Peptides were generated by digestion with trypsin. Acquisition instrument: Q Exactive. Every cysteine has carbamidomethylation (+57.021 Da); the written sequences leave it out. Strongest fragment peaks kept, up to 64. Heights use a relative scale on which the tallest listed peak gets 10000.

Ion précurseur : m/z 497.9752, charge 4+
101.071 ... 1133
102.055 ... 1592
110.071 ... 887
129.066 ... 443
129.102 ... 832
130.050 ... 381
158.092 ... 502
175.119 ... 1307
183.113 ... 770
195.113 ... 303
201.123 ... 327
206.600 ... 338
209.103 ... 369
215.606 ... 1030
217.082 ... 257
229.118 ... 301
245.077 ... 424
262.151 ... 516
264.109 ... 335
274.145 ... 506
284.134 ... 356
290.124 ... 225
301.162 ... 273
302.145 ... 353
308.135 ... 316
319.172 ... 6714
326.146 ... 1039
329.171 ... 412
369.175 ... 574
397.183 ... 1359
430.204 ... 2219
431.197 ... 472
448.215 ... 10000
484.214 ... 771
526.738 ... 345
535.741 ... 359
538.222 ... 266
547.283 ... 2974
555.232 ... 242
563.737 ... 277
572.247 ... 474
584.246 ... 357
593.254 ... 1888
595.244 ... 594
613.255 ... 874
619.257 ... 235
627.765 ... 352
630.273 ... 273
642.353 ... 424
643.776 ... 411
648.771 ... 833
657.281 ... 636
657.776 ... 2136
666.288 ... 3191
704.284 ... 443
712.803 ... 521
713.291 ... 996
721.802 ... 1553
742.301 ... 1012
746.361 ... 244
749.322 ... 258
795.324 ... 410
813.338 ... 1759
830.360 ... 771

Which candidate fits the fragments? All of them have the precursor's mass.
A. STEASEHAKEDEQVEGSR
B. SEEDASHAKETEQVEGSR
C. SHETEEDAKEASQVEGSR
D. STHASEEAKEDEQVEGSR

Select D (STHASEEAKEDEQVEGSR).

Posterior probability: 99%
Fragment matches: Imm-Q 101.071; Imm-E 102.055; Imm-H 110.071; y1-17 158.092; y1 175.119; int(VE-28) 201.123; int(HA) 209.103; y4-18^2 215.606; int(SE) 217.082; int(VE) 229.118; int(ED) 245.077; y2 262.151; y5^2 274.145; y3-18 301.162; y3-17 302.145; b3-18 308.135; y3 319.172; b3 326.146; y6-18^2 329.171; b4 397.183; y4-18 430.204; y4 448.215; b5 484.214; b10-18^2 526.738; b10^2 535.741; y5 547.283; b11-18^2 584.246; b11^2 593.254; b6-18 595.244; b6 613.255; b12-18^2 648.771; b12^2 657.776; b13-18^2 712.803; b13-17^2 713.291; b13^2 721.802; b7 742.301; b8-18 795.324; b8 813.338